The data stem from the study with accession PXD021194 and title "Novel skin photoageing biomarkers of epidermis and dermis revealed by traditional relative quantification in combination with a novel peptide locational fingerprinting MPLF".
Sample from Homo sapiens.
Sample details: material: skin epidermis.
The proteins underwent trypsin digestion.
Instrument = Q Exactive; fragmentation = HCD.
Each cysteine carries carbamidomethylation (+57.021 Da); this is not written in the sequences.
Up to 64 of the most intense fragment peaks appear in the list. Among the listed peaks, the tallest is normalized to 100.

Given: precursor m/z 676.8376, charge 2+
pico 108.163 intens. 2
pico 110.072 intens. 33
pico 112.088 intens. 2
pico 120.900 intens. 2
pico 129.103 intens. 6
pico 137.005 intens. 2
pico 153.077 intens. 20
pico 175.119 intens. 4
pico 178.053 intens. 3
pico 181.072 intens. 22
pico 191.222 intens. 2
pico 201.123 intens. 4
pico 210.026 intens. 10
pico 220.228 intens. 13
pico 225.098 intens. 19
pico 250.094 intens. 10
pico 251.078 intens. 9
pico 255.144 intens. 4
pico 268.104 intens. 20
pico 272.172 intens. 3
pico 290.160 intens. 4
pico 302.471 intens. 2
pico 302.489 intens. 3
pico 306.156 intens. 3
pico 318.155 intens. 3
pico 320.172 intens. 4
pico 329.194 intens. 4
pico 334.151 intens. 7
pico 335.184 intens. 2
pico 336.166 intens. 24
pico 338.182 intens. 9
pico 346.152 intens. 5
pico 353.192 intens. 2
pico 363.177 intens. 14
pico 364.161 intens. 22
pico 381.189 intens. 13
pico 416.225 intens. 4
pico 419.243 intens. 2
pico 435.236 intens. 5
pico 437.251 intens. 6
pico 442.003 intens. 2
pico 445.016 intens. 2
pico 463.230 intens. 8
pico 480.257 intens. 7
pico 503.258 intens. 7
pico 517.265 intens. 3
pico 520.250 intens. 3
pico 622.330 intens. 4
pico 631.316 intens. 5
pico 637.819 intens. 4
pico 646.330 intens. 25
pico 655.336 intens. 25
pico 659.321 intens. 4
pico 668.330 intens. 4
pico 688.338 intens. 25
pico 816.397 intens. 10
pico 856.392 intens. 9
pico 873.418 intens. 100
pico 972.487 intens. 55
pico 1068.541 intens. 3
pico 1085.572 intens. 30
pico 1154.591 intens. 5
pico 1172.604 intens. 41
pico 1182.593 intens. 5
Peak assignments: 873.418 y9; 972.487 y10; 1172.604 y12; 110.072 H immonium; 1085.572 y11; 688.338 y7; 181.072 b1; 268.104 b2; 153.077 a1; 363.177 b3-H2O; 381.189 b3; 250.094 b2-H2O; 816.397 y8; 856.392 y9-NH3; 480.257 b4; 503.258 y5; 631.316 y6; 1154.591 y12-H2O; 255.144 y2-NH3; 329.194 y3; 201.123 internal SL; 416.225 y4; 668.330 precursor-NH3++; 175.119 y1; 272.172 y2; 1068.541 y11-NH3; 112.088 R-NH3 immonium; 353.192 a3
Possible identities:
* (+43.01)-HSLVGQGQSSGPR (90%)
Modifications: carbamylation on the N-terminus | Theoretical neutral mass: 1351.6593 Da | Backbone bonds with an ion: 12 of 12 | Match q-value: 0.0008 | Protein's organism: Homo sapiens | Residues whose order the peaks leave open: none